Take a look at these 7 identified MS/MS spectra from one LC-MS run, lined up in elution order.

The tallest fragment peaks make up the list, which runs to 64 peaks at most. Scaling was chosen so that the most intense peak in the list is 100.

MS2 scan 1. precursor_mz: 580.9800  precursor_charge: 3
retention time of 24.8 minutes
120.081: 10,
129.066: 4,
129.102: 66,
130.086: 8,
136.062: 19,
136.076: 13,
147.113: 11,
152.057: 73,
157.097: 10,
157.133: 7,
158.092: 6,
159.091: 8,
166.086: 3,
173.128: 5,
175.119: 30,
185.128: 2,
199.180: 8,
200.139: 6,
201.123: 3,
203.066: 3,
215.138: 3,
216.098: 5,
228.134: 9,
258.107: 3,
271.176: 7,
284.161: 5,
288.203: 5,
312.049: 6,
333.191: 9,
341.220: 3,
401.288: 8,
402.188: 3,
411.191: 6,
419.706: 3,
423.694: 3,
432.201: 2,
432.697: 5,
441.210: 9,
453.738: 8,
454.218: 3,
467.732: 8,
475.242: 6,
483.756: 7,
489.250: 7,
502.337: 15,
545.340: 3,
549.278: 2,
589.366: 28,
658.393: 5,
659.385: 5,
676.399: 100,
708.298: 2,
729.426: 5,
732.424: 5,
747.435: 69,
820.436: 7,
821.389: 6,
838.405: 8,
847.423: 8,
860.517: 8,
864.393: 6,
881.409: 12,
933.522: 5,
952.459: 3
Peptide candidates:
1. (+43.01)-LKHEDTNLASSTLLR (95%)
Theoretical neutral mass: 1739.9166 Da
Fragment matches:
120.081: 10 "n/a",
129.066: 4 "n/a",
129.102: 66 "a1",
130.086: 8 "n/a",
136.062: 19 "n/a",
136.076: 13 "n/a",
147.113: 11 "n/a",
152.057: 73 "n/a",
157.097: 10 "b1",
157.133: 7 "int(LA-CO)",
158.092: 6 "y1-NH3",
159.091: 8 "n/a",
166.086: 3 "n/a",
173.128: 5 "n/a",
175.119: 30 "y1",
185.128: 2 "int(LA)",
199.180: 8 "n/a",
200.139: 6 "int(NL-CO)",
201.123: 3 "n/a",
203.066: 3 "n/a",
215.138: 3 "int(TL)",
216.098: 5 "int(TN)",
228.134: 9 "int(NL)",
258.107: 3 "n/a",
271.176: 7 "y2-NH3",
284.161: 5 "n/a",
288.203: 5 "y2",
312.049: 6 "n/a",
333.191: 9 "n/a",
341.220: 3 "n/a",
401.288: 8 "y3",
402.188: 3 "n/a",
411.191: 6 "n/a",
419.706: 3 "n/a",
423.694: 3 "n/a",
432.201: 2 "b7-H2O(2+)",
432.697: 5 "b7-NH3(2+)",
441.210: 9 "b7(2+)",
453.738: 8 "n/a",
454.218: 3 "n/a",
467.732: 8 "n/a",
475.242: 6 "n/a",
483.756: 7 "n/a",
489.250: 7 "n/a",
502.337: 15 "y4",
545.340: 3 "n/a",
549.278: 2 "n/a",
589.366: 28 "y5",
658.393: 5 "y6-H2O",
659.385: 5 "n/a",
676.399: 100 "y6",
708.298: 2 "n/a",
729.426: 5 "y7-H2O",
732.424: 5 "n/a",
747.435: 69 "y7",
820.436: 7 "n/a",
821.389: 6 "n/a",
838.405: 8 "n/a",
847.423: 8 "n/a",
860.517: 8 "y8",
864.393: 6 "b7-NH3",
881.409: 12 "b7",
933.522: 5 "n/a",
952.459: 3 "n/a"

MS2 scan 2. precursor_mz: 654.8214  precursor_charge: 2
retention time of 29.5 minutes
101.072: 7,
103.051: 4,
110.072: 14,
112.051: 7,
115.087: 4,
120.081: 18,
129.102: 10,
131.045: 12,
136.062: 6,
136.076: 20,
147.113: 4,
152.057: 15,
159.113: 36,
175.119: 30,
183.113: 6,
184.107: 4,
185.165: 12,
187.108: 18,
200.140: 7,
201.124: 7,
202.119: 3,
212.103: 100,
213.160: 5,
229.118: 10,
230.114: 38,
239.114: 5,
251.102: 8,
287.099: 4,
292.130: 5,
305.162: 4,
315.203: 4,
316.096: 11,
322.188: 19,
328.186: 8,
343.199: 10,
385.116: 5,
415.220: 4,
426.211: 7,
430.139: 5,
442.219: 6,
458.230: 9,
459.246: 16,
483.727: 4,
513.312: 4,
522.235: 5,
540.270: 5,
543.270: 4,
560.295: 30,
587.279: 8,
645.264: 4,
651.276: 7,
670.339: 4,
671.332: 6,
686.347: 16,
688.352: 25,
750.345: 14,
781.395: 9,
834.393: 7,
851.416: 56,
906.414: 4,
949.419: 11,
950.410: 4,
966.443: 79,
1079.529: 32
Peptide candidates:
1. (+43.01)-SVIDYQTHFR (99%)
Theoretical neutral mass: 1307.6258 Da; Species: Homo sapiens
Fragment matches:
101.072: 7 "immonium Q",
103.051: 4 "a1",
110.072: 14 "immonium H",
112.051: 7 "n/a",
115.087: 4 "n/a",
120.081: 18 "immonium F",
129.102: 10 "n/a",
131.045: 12 "b1",
136.062: 6 "n/a",
136.076: 20 "immonium Y",
147.113: 4 "n/a",
152.057: 15 "n/a",
159.113: 36 "n/a",
175.119: 30 "y1",
183.113: 6 "n/a",
184.107: 4 "n/a",
185.165: 12 "int(VI-CO)",
187.108: 18 "n/a",
200.140: 7 "n/a",
201.124: 7 "int(ID-CO)",
202.119: 3 "a2",
212.103: 100 "b2-H2O",
213.160: 5 "int(VI)",
229.118: 10 "int(ID)",
230.114: 38 "b2",
239.114: 5 "int(TH)",
251.102: 8 "n/a",
287.099: 4 "n/a",
292.130: 5 "int(YQ)",
305.162: 4 "y2-NH3",
315.203: 4 "a3",
316.096: 11 "n/a",
322.188: 19 "y2",
328.186: 8 "int(VID)",
343.199: 10 "b3",
385.116: 5 "n/a",
415.220: 4 "n/a",
426.211: 7 "y6(2+)",
430.139: 5 "n/a",
442.219: 6 "y3-NH3",
458.230: 9 "b4",
459.246: 16 "y3",
483.727: 4 "y7(2+)",
513.312: 4 "n/a",
522.235: 5 "n/a",
540.270: 5 "y8(2+)",
543.270: 4 "y4-NH3",
560.295: 30 "y4",
587.279: 8 "n/a",
645.264: 4 "n/a",
651.276: 7 "n/a",
670.339: 4 "y5-H2O",
671.332: 6 "y5-NH3",
686.347: 16 "n/a",
688.352: 25 "y5",
750.345: 14 "n/a",
781.395: 9 "n/a",
834.393: 7 "y6-NH3",
851.416: 56 "y6",
906.414: 4 "n/a",
949.419: 11 "y7-NH3",
950.410: 4 "n/a",
966.443: 79 "y7",
1079.529: 32 "y8"

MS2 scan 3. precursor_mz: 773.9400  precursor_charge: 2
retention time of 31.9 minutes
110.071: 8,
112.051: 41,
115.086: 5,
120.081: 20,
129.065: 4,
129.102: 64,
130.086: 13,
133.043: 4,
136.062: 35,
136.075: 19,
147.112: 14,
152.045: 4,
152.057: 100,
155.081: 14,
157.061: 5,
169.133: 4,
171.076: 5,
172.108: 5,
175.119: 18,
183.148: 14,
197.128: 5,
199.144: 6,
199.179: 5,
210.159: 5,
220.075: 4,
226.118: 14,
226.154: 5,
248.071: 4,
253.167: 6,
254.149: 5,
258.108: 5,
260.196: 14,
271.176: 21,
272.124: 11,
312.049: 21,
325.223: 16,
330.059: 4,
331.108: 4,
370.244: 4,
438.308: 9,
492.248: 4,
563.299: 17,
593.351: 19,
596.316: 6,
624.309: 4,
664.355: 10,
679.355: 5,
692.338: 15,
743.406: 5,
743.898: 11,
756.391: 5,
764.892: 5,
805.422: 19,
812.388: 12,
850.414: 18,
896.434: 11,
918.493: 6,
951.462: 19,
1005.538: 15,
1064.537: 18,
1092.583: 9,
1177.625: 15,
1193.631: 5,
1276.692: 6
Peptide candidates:
1. (+43.01)-KVVLLTGETSTDLK (99%)
Theoretical neutral mass: 1545.8614 Da; Species: Homo sapiens
Fragment matches:
110.071: 8 "n/a",
112.051: 41 "n/a",
115.086: 5 "n/a",
120.081: 20 "n/a",
129.065: 4 "n/a",
129.102: 64 "y1-H2O",
130.086: 13 "y1-NH3",
133.043: 4 "n/a",
136.062: 35 "n/a",
136.075: 19 "n/a",
147.112: 14 "y1",
152.045: 4 "n/a",
152.057: 100 "n/a",
155.081: 14 "n/a",
157.061: 5 "n/a",
169.133: 4 "n/a",
171.076: 5 "n/a",
172.108: 5 "b1",
175.119: 18 "n/a",
183.148: 14 "n/a",
197.128: 5 "n/a",
199.144: 6 "n/a",
199.179: 5 "n/a",
210.159: 5 "n/a",
220.075: 4 "n/a",
226.118: 14 "n/a",
226.154: 5 "n/a",
248.071: 4 "n/a",
253.167: 6 "b2-H2O",
254.149: 5 "b2-NH3",
258.108: 5 "n/a",
260.196: 14 "y2",
271.176: 21 "b2",
272.124: 11 "n/a",
312.049: 21 "n/a",
325.223: 16 "n/a",
330.059: 4 "n/a",
331.108: 4 "n/a",
370.244: 4 "b3",
438.308: 9 "n/a",
492.248: 4 "n/a",
563.299: 17 "y5",
593.351: 19 "n/a",
596.316: 6 "n/a",
624.309: 4 "n/a",
664.355: 10 "y6",
679.355: 5 "n/a",
692.338: 15 "n/a",
743.406: 5 "n/a",
743.898: 11 "n/a",
756.391: 5 "n/a",
764.892: 5 "n/a",
805.422: 19 "n/a",
812.388: 12 "n/a",
850.414: 18 "y8",
896.434: 11 "n/a",
918.493: 6 "n/a",
951.462: 19 "y9",
1005.538: 15 "n/a",
1064.537: 18 "y10",
1092.583: 9 "n/a",
1177.625: 15 "y11",
1193.631: 5 "n/a",
1276.692: 6 "y12"

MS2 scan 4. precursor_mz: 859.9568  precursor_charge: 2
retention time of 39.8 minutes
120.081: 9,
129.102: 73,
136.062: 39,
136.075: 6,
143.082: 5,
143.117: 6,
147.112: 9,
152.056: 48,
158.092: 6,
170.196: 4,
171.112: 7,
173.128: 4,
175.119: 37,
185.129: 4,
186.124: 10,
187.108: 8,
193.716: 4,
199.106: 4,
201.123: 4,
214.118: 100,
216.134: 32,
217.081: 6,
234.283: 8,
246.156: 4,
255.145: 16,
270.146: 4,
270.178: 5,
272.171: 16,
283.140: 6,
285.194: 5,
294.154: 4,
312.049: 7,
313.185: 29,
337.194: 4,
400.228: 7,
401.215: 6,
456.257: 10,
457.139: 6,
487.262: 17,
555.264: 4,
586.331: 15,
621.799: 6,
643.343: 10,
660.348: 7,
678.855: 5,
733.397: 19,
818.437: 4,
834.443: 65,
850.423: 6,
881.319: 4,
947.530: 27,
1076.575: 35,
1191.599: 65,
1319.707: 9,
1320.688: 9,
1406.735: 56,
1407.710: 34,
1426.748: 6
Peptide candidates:
1. (+43.01)-GIVSKDEITFVSGAPR (99%)
Theoretical neutral mass: 1717.8999 Da; Species: Homo sapiens
Fragment matches:
120.081: 9 "immonium F",
129.102: 73 "n/a",
136.062: 39 "n/a",
136.075: 6 "n/a",
143.082: 5 "n/a",
143.117: 6 "n/a",
147.112: 9 "n/a",
152.056: 48 "n/a",
158.092: 6 "y1-NH3",
170.196: 4 "n/a",
171.112: 7 "n/a",
173.128: 4 "n/a",
175.119: 37 "y1",
185.129: 4 "n/a",
186.124: 10 "a2",
187.108: 8 "int(VS)",
193.716: 4 "n/a",
199.106: 4 "n/a",
201.123: 4 "n/a",
214.118: 100 "b2",
216.134: 32 "int(SK)",
217.081: 6 "n/a",
234.283: 8 "n/a",
246.156: 4 "n/a",
255.145: 16 "y2-NH3",
270.146: 4 "n/a",
270.178: 5 "n/a",
272.171: 16 "y2",
283.140: 6 "n/a",
285.194: 5 "a3",
294.154: 4 "n/a",
312.049: 7 "n/a",
313.185: 29 "b3",
337.194: 4 "n/a",
400.228: 7 "y4",
401.215: 6 "n/a",
456.257: 10 "n/a",
457.139: 6 "n/a",
487.262: 17 "y5",
555.264: 4 "n/a",
586.331: 15 "y6",
621.799: 6 "n/a",
643.343: 10 "b6",
660.348: 7 "b12(2+)",
678.855: 5 "n/a",
733.397: 19 "y7",
818.437: 4 "n/a",
834.443: 65 "y8",
850.423: 6 "n/a",
881.319: 4 "n/a",
947.530: 27 "y9",
1076.575: 35 "y10",
1191.599: 65 "y11",
1319.707: 9 "n/a",
1320.688: 9 "n/a",
1406.735: 56 "y13",
1407.710: 34 "n/a",
1426.748: 6 "n/a"

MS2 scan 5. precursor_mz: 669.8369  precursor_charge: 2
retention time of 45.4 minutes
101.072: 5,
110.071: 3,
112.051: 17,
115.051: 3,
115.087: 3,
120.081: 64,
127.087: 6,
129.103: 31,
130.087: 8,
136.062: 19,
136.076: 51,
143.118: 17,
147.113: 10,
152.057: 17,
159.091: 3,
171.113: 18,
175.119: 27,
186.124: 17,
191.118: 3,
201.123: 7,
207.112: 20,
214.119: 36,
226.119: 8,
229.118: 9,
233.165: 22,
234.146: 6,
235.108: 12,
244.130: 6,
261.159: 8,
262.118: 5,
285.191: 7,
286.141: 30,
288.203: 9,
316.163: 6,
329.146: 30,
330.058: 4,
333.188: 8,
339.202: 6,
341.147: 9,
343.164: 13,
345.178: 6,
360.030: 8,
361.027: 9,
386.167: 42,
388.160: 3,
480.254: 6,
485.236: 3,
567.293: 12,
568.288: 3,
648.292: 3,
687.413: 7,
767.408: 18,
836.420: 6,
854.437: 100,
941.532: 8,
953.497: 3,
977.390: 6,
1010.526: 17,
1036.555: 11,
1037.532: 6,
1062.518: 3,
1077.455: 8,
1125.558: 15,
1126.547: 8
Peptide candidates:
1. (+43.01)-GIDGVSVTSFSAR (99%)
Theoretical neutral mass: 1337.6575 Da; Species: Homo sapiens
Fragment matches:
101.072: 5 "n/a",
110.071: 3 "n/a",
112.051: 17 "n/a",
115.051: 3 "n/a",
115.087: 3 "n/a",
120.081: 64 "immonium F",
127.087: 6 "n/a",
129.103: 31 "n/a",
130.087: 8 "n/a",
136.062: 19 "n/a",
136.076: 51 "n/a",
143.118: 17 "n/a",
147.113: 10 "n/a",
152.057: 17 "n/a",
159.091: 3 "n/a",
171.113: 18 "n/a",
175.119: 27 "y1",
186.124: 17 "a2",
191.118: 3 "n/a",
201.123: 7 "int(VT)",
207.112: 20 "int(SF-CO)",
214.119: 36 "b2",
226.119: 8 "int(GVS-H2O)",
229.118: 9 "int(ID)",
233.165: 22 "n/a",
234.146: 6 "n/a",
235.108: 12 "int(SF)",
244.130: 6 "int(GVS)",
261.159: 8 "n/a",
262.118: 5 "n/a",
285.191: 7 "n/a",
286.141: 30 "int(IDG)",
288.203: 9 "n/a",
316.163: 6 "y3-NH3",
329.146: 30 "b3",
330.058: 4 "n/a",
333.188: 8 "y3",
339.202: 6 "n/a",
341.147: 9 "n/a",
343.164: 13 "n/a",
345.178: 6 "n/a",
360.030: 8 "n/a",
361.027: 9 "n/a",
386.167: 42 "b4",
388.160: 3 "n/a",
480.254: 6 "y4",
485.236: 3 "b5",
567.293: 12 "y5",
568.288: 3 "n/a",
648.292: 3 "n/a",
687.413: 7 "n/a",
767.408: 18 "y7",
836.420: 6 "y8-H2O",
854.437: 100 "y8",
941.532: 8 "n/a",
953.497: 3 "y9",
977.390: 6 "n/a",
1010.526: 17 "y10",
1036.555: 11 "n/a",
1037.532: 6 "n/a",
1062.518: 3 "n/a",
1077.455: 8 "n/a",
1125.558: 15 "y11",
1126.547: 8 "n/a"

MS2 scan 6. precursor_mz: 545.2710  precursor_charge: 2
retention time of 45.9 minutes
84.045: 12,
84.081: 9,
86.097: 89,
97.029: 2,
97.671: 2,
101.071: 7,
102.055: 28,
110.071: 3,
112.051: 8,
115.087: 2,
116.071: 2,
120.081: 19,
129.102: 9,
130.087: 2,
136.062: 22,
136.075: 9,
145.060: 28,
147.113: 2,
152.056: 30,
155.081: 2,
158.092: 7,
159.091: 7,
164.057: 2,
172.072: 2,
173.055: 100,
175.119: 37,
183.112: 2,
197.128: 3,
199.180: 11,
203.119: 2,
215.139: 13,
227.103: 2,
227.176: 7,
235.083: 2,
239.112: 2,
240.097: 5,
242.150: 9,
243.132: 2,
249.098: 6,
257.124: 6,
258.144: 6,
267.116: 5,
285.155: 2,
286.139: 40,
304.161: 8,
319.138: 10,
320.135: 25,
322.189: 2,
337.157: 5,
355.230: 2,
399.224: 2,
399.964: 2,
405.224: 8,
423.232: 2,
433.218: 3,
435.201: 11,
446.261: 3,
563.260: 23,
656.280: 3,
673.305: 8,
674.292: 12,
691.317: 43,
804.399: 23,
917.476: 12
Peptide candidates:
1. (+43.01)-ELLQQMER (99%)
Theoretical neutral mass: 1088.5284 Da; Species: Homo sapiens
Fragment matches:
84.045: 12 "immonium E-H2O",
84.081: 9 "n/a",
86.097: 89 "immonium L/I",
97.029: 2 "n/a",
97.671: 2 "n/a",
101.071: 7 "immonium Q",
102.055: 28 "immonium E",
110.071: 3 "n/a",
112.051: 8 "n/a",
115.087: 2 "n/a",
116.071: 2 "n/a",
120.081: 19 "n/a",
129.102: 9 "n/a",
130.087: 2 "n/a",
136.062: 22 "n/a",
136.075: 9 "n/a",
145.060: 28 "a1",
147.113: 2 "n/a",
152.056: 30 "n/a",
155.081: 2 "n/a",
158.092: 7 "y1-NH3",
159.091: 7 "n/a",
164.057: 2 "n/a",
172.072: 2 "n/a",
173.055: 100 "b1",
175.119: 37 "y1",
183.112: 2 "n/a",
197.128: 3 "n/a",
199.180: 11 "int(LL-CO)",
203.119: 2 "n/a",
215.139: 13 "n/a",
227.103: 2 "n/a",
227.176: 7 "int(LL)",
235.083: 2 "n/a",
239.112: 2 "n/a",
240.097: 5 "n/a",
242.150: 9 "int(LQ)",
243.132: 2 "n/a",
249.098: 6 "n/a",
257.124: 6 "int(QQ)",
258.144: 6 "a2",
267.116: 5 "n/a",
285.155: 2 "n/a",
286.139: 40 "b2",
304.161: 8 "y2",
319.138: 10 "n/a",
320.135: 25 "n/a",
322.189: 2 "n/a",
337.157: 5 "y5-H2O(2+)",
355.230: 2 "int(LLQ)",
399.224: 2 "b3",
399.964: 2 "n/a",
405.224: 8 "n/a",
423.232: 2 "n/a",
433.218: 3 "n/a",
435.201: 11 "y3",
446.261: 3 "n/a",
563.260: 23 "y4",
656.280: 3 "n/a",
673.305: 8 "y5-H2O",
674.292: 12 "y5-NH3",
691.317: 43 "y5",
804.399: 23 "y6",
917.476: 12 "n/a"

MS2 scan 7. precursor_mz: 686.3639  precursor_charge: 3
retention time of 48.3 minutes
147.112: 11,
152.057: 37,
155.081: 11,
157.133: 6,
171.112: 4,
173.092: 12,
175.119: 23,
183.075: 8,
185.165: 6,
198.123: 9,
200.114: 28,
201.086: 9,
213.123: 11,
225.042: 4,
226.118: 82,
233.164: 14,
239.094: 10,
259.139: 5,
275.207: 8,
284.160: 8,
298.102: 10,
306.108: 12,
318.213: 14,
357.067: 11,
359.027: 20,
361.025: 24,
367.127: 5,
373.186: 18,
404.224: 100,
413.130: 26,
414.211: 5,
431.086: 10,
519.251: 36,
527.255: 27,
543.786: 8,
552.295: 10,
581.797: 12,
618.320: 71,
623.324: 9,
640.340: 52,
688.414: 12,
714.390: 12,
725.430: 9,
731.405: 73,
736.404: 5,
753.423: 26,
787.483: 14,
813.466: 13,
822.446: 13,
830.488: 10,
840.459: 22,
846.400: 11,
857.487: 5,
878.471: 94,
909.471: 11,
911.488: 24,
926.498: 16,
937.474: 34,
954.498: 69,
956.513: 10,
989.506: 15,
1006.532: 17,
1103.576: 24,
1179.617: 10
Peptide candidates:
1. (+43.01)-RPTELLSNPQFIVDGATR (99%)
Theoretical neutral mass: 2056.0702 Da; Species: Homo sapiens
Fragment matches:
147.112: 11 "n/a",
152.057: 37 "n/a",
155.081: 11 "int(AT-H2O)",
157.133: 6 "n/a",
171.112: 4 "n/a",
173.092: 12 "int(AT)",
175.119: 23 "y1",
183.075: 8 "n/a",
185.165: 6 "n/a",
198.123: 9 "int(PQ-CO)",
200.114: 28 "b1",
201.086: 9 "n/a",
213.123: 11 "n/a",
225.042: 4 "n/a",
226.118: 82 "int(PQ)",
233.164: 14 "n/a",
239.094: 10 "n/a",
259.139: 5 "y2-NH3",
275.207: 8 "n/a",
284.160: 8 "n/a",
298.102: 10 "n/a",
306.108: 12 "n/a",
318.213: 14 "n/a",
357.067: 11 "n/a",
359.027: 20 "n/a",
361.025: 24 "n/a",
367.127: 5 "n/a",
373.186: 18 "int(PQF)",
404.224: 100 "y4",
413.130: 26 "n/a",
414.211: 5 "n/a",
431.086: 10 "n/a",
519.251: 36 "y5",
527.255: 27 "b4",
543.786: 8 "y10-NH3(2+)",
552.295: 10 "y10(2+)",
581.797: 12 "b10-NH3(2+)",
618.320: 71 "y6",
623.324: 9 "n/a",
640.340: 52 "b5",
688.414: 12 "n/a",
714.390: 12 "n/a",
725.430: 9 "a6",
731.405: 73 "y7",
736.404: 5 "b6-NH3",
753.423: 26 "b6",
787.483: 14 "n/a",
813.466: 13 "n/a",
822.446: 13 "b7-H2O",
830.488: 10 "n/a",
840.459: 22 "b7",
846.400: 11 "n/a",
857.487: 5 "n/a",
878.471: 94 "y8",
909.471: 11 "n/a",
911.488: 24 "n/a",
926.498: 16 "a8",
937.474: 34 "b8-NH3",
954.498: 69 "b8",
956.513: 10 "n/a",
989.506: 15 "y9-NH3",
1006.532: 17 "y9",
1103.576: 24 "y10",
1179.617: 10 "b10"

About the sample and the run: The biological source of the sample is Homo sapiens. The sample: material: lung tissue; clinical group: lung squamous cell carcinoma tumor; method: label-free LC-MS/MS, Q Exactive, basic reversed-phase fractionation; fraction: bRPLC fraction 05. Protease for the digest: trypsin. Fragmented using HCD.